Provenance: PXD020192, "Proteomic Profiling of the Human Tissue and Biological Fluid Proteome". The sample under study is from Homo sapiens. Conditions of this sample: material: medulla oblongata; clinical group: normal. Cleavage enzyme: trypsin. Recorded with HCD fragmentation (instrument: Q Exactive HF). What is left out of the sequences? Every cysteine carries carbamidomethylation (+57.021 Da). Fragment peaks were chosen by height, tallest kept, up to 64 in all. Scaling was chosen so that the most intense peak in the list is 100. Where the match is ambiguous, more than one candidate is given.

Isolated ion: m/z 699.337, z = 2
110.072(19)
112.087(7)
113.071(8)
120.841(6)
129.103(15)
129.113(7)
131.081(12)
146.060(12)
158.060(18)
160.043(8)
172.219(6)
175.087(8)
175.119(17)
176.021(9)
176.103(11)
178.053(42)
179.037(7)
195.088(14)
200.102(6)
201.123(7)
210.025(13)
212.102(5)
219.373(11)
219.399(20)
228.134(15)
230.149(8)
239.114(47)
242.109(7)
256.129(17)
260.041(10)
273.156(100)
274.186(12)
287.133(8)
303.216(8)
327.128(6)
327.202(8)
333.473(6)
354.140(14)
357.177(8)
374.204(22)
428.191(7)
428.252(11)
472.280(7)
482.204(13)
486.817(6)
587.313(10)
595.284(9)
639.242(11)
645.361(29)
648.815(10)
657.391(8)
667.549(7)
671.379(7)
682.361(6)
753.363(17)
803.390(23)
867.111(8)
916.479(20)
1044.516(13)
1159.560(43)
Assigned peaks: 175.12 y1, 274.19 y2, 587.31 y5, 803.39 y7, 916.48 y8, 1159.56 y10, 648.82 y11^2, 239.11 b2, 354.14 b3, 482.20 b4, 595.28 b5, 357.18 int(DQL), 110.07 immonium H, 112.09 immonium R-NH3, 129.11 immonium R
Possible sequences:
  THDQLSEPSEVR - 99%
Modified residues: none; Chemical formula: C57H92N18O23; Intensity explained: 31%; Species: Homo sapiens; Neutral mass: 1396.659 Da; Specificity: one end was not made by the enzyme; Residues whose order the peaks leave open: S6-E7, P8-E10